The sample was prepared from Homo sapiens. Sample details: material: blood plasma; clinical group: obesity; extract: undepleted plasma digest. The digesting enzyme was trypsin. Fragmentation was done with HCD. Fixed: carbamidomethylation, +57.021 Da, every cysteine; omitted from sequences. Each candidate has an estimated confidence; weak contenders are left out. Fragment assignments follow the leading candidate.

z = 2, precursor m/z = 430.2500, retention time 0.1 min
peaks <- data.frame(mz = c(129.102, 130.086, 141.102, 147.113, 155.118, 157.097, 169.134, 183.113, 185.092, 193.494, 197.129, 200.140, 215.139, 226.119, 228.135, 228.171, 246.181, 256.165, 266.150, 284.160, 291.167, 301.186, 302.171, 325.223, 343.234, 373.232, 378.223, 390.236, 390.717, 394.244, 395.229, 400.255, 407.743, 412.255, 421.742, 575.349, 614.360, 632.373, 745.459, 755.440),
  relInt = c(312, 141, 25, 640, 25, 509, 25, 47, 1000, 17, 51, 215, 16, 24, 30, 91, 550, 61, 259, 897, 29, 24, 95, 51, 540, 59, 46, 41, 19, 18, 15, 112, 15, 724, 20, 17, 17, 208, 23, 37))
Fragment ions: 129.102 [y1-H2O]; 130.086 [y1-NH3]; 147.113 [y1]; 200.140 [a2]; 228.135 [b2]; 228.171 [y2-H2O]; 246.181 [y2]; 373.232 [y7²⁺]; 390.236 [y4]; 421.742 [precursor-NH3²⁺]; 614.360 [y6-H2O]; 632.373 [y6]; 745.459 [y7]
Leading candidate: NLKNGSVK
Certainty: 90%
Mass error: -8.0 ppm
Matched intensity: 33%
Source protein: Ataxin-1 (ATXN1, P54253)
Position in protein: 689-696
Neutral mass: 858.485 Da
Residues the ladder does not order: K3-N4, G5-S6